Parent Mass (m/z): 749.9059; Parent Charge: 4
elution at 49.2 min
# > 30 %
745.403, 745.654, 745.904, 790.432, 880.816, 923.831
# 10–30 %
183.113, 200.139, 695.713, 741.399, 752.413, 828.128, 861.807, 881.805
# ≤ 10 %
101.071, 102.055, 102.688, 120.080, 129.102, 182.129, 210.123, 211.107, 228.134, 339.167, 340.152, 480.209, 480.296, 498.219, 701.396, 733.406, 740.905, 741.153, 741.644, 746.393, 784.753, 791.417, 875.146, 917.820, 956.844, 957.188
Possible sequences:
* QVEGTINGIGERAGNVALEEVIMALRTR, 0.90
Modifications: none | Calculated monoisotopic mass: 2995.5873 Da | Precursor mass error: +2.4 ppm | Intensity explained: 82% | Bond coverage: 11 of 27 | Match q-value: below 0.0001 | Protein: 2-isopropylmalate synthase (leuA, B2ULC1) | Taxon: Akkermansia muciniphila | Measured neutral mass: 2995.594 Da
Fragment assignments: 480.296 (y8(2+)), 701.396 (y12(2+)), 695.713 (y19(3+)), 733.406 (y20(3+)), 752.413 (y21(3+)), 790.432 (y22(3+)), 828.128 (y23(3+)), 861.807 (y24(3+)), 880.816 (y25(3+)), 923.831 (y26(3+)), 956.844 (y27(3+)), 228.134 (b2), 210.123 (b2-H2O), 211.107 (b2-NH3), 339.167 (b3-H2O), 340.152 (b3-NH3), 498.219 (b5-NH3), 101.071 (a1), 200.139 (a2), 745.403 (p-H2O(4+)), 745.654 (p-NH3(4+)), 102.055 (imm E), 745.904 (p-NH3(4+)+i)

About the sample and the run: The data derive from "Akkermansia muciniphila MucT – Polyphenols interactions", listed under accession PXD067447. The sample derives from Akkermansia muciniphila ATCC BAA-835. The protease here was trypsin. For these measurements the instrument was Orbitrap Exploris 480 and fragmentation was done by HCD.